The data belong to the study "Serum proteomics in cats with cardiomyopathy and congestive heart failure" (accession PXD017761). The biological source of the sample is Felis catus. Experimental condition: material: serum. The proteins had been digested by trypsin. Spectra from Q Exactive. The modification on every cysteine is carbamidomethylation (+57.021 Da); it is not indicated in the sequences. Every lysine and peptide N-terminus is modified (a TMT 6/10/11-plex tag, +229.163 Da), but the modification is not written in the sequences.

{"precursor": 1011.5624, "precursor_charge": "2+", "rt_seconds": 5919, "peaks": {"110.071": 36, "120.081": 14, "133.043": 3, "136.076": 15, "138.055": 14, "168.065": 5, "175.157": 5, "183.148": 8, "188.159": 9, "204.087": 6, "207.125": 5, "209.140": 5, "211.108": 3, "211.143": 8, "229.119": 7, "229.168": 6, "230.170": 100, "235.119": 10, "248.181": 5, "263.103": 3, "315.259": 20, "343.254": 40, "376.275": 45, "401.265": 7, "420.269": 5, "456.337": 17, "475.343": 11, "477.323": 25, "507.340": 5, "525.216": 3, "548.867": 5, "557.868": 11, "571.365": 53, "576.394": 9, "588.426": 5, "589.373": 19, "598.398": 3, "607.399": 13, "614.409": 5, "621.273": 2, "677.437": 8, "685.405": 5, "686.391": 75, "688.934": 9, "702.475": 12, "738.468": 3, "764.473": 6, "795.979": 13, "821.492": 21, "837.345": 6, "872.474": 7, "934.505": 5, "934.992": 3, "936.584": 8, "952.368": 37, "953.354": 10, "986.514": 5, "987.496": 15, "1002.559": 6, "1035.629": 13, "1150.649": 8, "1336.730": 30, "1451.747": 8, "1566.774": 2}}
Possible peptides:
1. LLDN[+0.9840]WDTLGSTVTK - secure, 99%
Mods: deamidation on N4
Calculated monoisotopic mass: 2021.1087 Da
Mass error: +0.8 ppm
Intensity explained: 58%
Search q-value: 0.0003
Protein match: Apolipoprotein A-I (APOA1, A0ABI7YH13)
Protein positions: 119-132
Protein's organism: Felis catus
Neutral mass: 2021.110 Da
Order taken from the database: T7-L8
Marked peaks:
- 376.28: y1
- 477.32: y2
- 576.39: y3
- 677.44: y4
- 764.47: y5
- 821.49: y6
- 1035.63: y8
- 1150.65: y9
- 1336.73: y10
- 1451.75: y11
- 1566.77: y12
- 343.25: b1
- 456.34: b2
- 571.37: b3
- 686.39: b4
- 872.47: b5
- 987.50: b6
- 315.26: a1
- 1002.56: prec-H2O²⁺
- 229.12: internal LD
- 230.17: cleaved tag